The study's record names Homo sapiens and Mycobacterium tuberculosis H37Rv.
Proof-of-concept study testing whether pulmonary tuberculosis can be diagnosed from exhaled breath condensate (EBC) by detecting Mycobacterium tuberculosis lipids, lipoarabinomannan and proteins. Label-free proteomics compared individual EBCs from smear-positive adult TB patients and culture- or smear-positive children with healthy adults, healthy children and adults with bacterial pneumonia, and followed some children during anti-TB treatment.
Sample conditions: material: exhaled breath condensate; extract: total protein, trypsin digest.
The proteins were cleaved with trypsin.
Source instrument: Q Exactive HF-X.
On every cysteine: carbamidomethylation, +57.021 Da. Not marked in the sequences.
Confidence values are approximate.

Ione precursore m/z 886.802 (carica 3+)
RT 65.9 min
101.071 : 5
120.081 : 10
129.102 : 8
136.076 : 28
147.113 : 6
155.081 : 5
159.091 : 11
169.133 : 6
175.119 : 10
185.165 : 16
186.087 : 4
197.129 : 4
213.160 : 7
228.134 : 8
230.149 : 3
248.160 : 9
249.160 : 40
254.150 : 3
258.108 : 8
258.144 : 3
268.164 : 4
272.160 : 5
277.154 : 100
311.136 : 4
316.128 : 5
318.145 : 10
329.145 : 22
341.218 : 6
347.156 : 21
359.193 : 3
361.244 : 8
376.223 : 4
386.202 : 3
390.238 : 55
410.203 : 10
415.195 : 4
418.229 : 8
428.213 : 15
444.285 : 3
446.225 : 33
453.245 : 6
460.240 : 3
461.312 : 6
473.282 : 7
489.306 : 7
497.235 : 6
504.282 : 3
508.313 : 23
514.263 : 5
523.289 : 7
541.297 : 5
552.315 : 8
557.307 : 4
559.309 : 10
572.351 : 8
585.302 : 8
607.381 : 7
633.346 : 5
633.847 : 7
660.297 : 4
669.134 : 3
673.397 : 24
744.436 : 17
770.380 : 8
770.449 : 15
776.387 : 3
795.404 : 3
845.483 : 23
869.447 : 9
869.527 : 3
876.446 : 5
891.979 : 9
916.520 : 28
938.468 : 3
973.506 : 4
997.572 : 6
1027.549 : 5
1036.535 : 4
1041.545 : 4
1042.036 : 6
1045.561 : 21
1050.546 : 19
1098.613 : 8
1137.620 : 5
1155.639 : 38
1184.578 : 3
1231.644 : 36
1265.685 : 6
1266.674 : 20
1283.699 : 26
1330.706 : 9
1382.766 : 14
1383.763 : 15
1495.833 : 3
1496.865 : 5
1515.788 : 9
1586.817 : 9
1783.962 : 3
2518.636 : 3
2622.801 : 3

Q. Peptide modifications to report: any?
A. Modifications to report: none.

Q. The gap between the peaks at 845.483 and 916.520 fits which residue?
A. Taking the difference yields 71.037, in agreement with alanine (A), residue mass 71.037.

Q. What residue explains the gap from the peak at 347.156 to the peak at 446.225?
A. Delta = 99.069; match: valine (V) (residue mass 99.068).

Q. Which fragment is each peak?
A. 175.12 -> y1+ +R | 473.28 -> y4+ +NAI | 572.35 -> y5+ +V | 673.40 -> y6+ +T | 744.44 -> y7+ +A | 845.48 -> y8+ +T | 916.52 -> y9+ +A | 1045.56 -> y10+ +E | 523.29 -> y10++ | 1231.64 -> y11+ +W | 1330.71 -> y12+ +V | 1515.79 -> y14+ +GQ | 1586.82 -> y15+ +A | 891.98 -> y17++ +PV | 1050.55 -> y20++ +PGY | 347.16 -> b4+ | 446.23 -> b5+ +V | 559.31 -> b6+ +I | 876.45 -> b9+ +PGY | 973.51 -> b10+ +P | 1027.55 -> y10-H2O+ | 1041.55 -> y20-H2O++ | 1042.04 -> y20-NH3++ | 258.11 -> b3-H2O+ | 329.15 -> b4-H2O+ | 428.21 -> b5-H2O+ | 541.30 -> b6-H2O+ | 418.23 -> a5+ | 228.13 -> int VAG | 254.15 -> int TAV-H2O | 268.16 -> int IPG | 272.16 -> int TAV | 318.15 -> int PGY | 359.19 -> int STAV | 386.20 -> int ATVN | 415.20 -> int VWE | 453.25 -> int PVAGQ | 514.26 -> int PGYPV | 552.32 -> int PVAGQV | 585.30 -> int PGYPVA | 101.07 -> immonium Q | 136.08 -> immonium Y | 159.09 -> immonium W

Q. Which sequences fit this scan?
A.
- SSTAVIPGYPVAGQVWEATATVNAIR, probability 99%

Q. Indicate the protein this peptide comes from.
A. Immunogenic protein MPT63 (mpt63, P9WIP1, Mycobacterium tuberculosis), residues 61 to 86.